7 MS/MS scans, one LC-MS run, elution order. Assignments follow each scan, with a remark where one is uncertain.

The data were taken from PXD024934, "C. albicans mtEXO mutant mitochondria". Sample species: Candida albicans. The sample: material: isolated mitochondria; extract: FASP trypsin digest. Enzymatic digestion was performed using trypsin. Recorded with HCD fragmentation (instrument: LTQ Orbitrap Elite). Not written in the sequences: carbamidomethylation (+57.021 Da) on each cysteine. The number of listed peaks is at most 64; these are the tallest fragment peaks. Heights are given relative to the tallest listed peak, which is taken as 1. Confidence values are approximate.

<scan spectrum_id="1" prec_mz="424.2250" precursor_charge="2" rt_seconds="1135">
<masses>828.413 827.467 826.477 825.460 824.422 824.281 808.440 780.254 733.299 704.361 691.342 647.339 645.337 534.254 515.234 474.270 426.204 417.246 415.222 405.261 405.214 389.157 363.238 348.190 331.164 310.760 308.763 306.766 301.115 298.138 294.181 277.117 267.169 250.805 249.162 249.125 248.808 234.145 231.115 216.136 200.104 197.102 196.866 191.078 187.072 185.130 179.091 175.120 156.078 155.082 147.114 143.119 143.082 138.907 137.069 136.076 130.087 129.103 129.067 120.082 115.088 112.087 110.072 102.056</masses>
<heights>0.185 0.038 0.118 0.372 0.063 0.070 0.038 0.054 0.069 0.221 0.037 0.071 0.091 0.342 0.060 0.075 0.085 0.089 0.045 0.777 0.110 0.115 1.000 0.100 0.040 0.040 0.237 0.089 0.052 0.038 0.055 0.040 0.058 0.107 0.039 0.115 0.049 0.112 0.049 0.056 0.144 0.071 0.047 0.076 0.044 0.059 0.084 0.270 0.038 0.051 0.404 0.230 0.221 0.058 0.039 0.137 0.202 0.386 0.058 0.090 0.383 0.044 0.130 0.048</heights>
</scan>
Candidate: AAGIGENSK as its M+1 isotope, near certain, 99%
Matched intensity: 32%
Explained peaks:
147.114,y1
234.145,y2
348.190,y3
534.254,y5
647.339,y6
704.361,y7
143.082,b2
200.104,b3
129.103,y1-H2O
130.087,y1-NH3
216.136,y2-H2O
331.164,y3-NH3
115.088,a2
301.115,int. GEN
102.056,imm E

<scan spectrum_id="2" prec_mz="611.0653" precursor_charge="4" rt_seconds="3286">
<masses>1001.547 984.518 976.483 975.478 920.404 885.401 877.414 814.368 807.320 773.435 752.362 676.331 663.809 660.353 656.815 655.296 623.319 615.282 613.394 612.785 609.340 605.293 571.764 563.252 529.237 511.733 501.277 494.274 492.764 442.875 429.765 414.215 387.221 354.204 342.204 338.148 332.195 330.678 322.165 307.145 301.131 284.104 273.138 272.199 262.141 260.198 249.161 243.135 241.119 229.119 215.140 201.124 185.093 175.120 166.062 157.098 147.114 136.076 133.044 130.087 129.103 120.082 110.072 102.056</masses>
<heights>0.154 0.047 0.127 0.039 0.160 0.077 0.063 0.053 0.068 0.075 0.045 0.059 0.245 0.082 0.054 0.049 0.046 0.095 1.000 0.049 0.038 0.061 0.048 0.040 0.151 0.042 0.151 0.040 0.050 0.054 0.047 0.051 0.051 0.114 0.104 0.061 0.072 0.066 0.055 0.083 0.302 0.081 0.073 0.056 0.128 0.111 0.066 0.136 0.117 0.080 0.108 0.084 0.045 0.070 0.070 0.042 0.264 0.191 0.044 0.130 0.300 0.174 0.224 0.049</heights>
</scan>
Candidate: KYRPDIIDLPSTNGGHATGDGQK as its M+1 isotope, very likely, 90%
Matched intensity: 39%
Explained peaks:
147.114,y1
332.195,y3
605.293,y6
676.331,y7
571.764,y12++
615.282,y13++
663.809,y14++
442.875,y14+++
660.353,b5
330.678,b5++
773.435,b6
387.221,b6++
1001.547,b8
501.277,b8++
129.103,y1-H2O
130.087,y1-NH3
563.252,y12-NH3++
655.296,y14-NH3++
322.165,b5-NH3++
984.518,b8-NH3
492.764,b8-NH3++
342.204,int. DII
110.072,imm H
136.076,imm Y

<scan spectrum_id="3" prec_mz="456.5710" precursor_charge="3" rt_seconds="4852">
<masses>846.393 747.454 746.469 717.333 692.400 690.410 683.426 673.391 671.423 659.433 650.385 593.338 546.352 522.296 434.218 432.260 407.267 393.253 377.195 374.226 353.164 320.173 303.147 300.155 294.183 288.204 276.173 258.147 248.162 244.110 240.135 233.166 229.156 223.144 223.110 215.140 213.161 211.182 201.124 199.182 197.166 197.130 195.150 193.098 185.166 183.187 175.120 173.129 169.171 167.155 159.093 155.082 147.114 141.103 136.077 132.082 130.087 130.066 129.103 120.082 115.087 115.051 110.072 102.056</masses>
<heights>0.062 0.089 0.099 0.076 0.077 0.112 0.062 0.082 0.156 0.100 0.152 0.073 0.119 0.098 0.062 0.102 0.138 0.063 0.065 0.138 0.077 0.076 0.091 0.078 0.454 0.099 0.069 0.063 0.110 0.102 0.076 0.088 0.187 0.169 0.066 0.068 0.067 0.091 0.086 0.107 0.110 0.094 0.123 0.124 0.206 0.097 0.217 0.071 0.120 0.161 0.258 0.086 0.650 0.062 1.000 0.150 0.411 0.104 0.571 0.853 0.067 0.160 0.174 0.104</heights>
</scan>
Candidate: GGYRPGEGWIFK as its M+1 isotope, near certain, 99%
Matched intensity: 51%
Explained peaks:
147.114,y1
294.183,y2
407.267,y3
115.051,b2
434.218,b4
717.333,b7
129.103,y1-H2O
130.087,y1-NH3
276.173,y2-H2O
155.082,int. PG
244.110,int. GW
320.173,int. YR
377.195,int. GYR
102.056,imm E
120.082,imm F
136.077,imm Y
159.093,imm W

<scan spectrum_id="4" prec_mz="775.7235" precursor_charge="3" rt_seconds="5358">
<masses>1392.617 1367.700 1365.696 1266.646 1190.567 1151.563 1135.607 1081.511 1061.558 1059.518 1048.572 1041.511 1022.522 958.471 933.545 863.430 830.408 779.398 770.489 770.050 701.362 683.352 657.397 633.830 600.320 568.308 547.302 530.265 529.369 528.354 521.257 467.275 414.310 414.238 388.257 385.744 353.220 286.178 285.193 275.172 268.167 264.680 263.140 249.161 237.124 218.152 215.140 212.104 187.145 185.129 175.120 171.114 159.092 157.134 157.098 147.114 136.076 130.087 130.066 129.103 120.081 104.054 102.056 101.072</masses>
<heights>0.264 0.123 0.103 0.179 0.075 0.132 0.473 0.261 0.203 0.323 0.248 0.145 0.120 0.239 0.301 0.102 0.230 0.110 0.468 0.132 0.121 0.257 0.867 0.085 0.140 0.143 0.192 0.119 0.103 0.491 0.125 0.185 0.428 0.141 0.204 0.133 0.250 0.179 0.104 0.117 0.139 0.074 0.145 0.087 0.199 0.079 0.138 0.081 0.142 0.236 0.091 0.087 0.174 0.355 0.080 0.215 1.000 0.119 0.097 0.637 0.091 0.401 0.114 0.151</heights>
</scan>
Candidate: KGVEWTEQTMSDYLENPK[Trimethyl]K, very likely, 90%
Matched intensity: 74%
Explained peaks:
147.114,y1
414.310,y3
528.354,y4
264.680,y4++
657.397,y5
770.489,y6
385.744,y6++
933.545,y7
467.275,y7++
1048.572,y8
1135.607,y9
568.308,y9++
1266.646,y10
633.830,y10++
1367.700,y11
863.430,y14++
285.193,b3
414.238,b4
600.320,b5
701.362,b6
830.408,b7
958.471,b8
1059.518,b9
530.265,b9++
1190.567,b10
1392.617,b12
129.103,y1-H2O
130.087,y1-NH3
268.167,b3-NH3
683.352,b6-H2O
1041.511,b9-H2O
521.257,b9-H2O++
1081.511,b18-NH3++
770.050,precursor-NH3+++
157.098,int. GV
212.104,int. NP
101.072,imm Q
102.056,imm E
104.054,imm M
136.076,imm Y
159.092,imm W

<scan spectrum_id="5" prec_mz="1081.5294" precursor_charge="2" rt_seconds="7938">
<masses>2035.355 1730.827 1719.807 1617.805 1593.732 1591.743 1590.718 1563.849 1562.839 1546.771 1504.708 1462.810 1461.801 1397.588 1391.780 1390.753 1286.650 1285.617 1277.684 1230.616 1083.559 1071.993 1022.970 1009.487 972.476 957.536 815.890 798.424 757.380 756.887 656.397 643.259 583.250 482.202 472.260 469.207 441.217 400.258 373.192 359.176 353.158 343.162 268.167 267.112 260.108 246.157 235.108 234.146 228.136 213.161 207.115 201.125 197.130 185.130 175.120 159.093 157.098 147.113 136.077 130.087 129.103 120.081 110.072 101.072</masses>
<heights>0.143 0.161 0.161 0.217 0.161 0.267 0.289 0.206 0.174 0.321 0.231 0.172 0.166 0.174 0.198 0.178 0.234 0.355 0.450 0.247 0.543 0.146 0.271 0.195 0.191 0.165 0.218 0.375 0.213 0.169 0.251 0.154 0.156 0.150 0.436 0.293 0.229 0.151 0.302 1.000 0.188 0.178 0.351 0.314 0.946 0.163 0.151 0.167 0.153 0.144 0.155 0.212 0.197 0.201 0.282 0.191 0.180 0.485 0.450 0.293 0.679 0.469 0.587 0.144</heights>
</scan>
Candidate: VCVLVSSMGANASSPFLYMK as its M+1 isotope, toss-up, 60% or something unlisted, toss-up, 40%
Explained peaks:
147.113,y1
441.217,y3
798.424,y6
1285.617,y12
260.108,b2
359.176,b3
472.260,b4
129.103,y1-H2O
130.087,y1-NH3
343.162,int. ASSP
373.192,int. CVL
120.081,imm F
136.077,imm Y

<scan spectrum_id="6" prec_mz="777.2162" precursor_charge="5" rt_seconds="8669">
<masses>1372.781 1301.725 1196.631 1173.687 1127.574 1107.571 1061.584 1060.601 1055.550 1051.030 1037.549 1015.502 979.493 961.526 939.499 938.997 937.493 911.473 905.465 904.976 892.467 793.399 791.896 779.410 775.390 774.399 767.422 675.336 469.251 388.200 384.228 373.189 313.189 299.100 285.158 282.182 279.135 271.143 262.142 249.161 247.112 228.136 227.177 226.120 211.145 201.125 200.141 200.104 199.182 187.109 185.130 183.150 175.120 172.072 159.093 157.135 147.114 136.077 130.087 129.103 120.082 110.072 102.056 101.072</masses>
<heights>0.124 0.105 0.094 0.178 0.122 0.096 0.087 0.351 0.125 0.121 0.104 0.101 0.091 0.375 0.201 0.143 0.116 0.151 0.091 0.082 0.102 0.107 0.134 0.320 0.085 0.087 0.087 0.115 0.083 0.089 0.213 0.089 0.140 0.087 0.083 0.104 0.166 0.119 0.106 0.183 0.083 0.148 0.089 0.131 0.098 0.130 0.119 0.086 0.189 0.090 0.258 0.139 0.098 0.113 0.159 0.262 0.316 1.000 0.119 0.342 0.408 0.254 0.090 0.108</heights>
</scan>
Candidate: YIKPQFYPIYQAHINPVLINLDESLHVGENIDK as its M+1 isotope, very likely, 85% or something unlisted, long shot, 15%
Matched intensity: 40%
Explained peaks:
147.114,y1
262.142,y2
675.336,y6
774.399,y7
911.473,y8
791.896,y14++
904.976,y16++
1037.549,b8
938.997,b15++
129.103,y1-H2O
130.087,y1-NH3
249.161,a2
373.189,int. PQF
101.072,imm Q
102.056,imm E
110.072,imm H
120.082,imm F
136.077,imm Y
939.499,b15++ M+1

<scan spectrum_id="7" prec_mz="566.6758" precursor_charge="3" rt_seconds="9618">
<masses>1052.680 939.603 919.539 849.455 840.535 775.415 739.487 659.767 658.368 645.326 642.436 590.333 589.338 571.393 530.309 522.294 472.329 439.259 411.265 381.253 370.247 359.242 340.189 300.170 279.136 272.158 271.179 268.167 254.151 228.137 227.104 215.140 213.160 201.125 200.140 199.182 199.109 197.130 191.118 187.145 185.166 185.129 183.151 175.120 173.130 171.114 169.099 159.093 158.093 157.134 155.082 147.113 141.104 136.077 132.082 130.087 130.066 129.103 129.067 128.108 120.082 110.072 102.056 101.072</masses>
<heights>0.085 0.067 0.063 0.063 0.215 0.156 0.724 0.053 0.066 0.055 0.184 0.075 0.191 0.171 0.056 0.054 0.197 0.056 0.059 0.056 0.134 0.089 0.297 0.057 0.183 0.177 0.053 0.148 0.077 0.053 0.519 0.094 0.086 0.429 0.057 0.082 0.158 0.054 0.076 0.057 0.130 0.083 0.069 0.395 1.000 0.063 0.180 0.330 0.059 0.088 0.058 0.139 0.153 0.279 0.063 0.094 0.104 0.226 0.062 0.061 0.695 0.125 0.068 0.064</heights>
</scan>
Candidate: SIAFPELVTPAVLALR as its M+1 isotope, near certain, 99%
Matched intensity: 69%
Explained peaks:
175.120,y1
359.242,y3
472.329,y4
571.393,y5
642.436,y6
739.487,y7
370.247,y7++
840.535,y8
939.603,y9
1052.680,y10
201.125,b2
272.158,b3
645.326,b6
158.093,y1-NH3
271.179,y2-NH3
254.151,b3-H2O
173.130,a2
141.104,int. PA-CO
157.134,int. IA-CO
169.099,int. PA
171.114,int. AV
185.129,int. IA
185.166,int. LV-CO
199.109,int. TP
213.160,int. LV
227.104,int. PE
268.167,int. PAV
340.189,int. PEL
381.253,int. PAVL
411.265,int. LVTP
439.259,int. PELV
102.056,imm E
120.082,imm F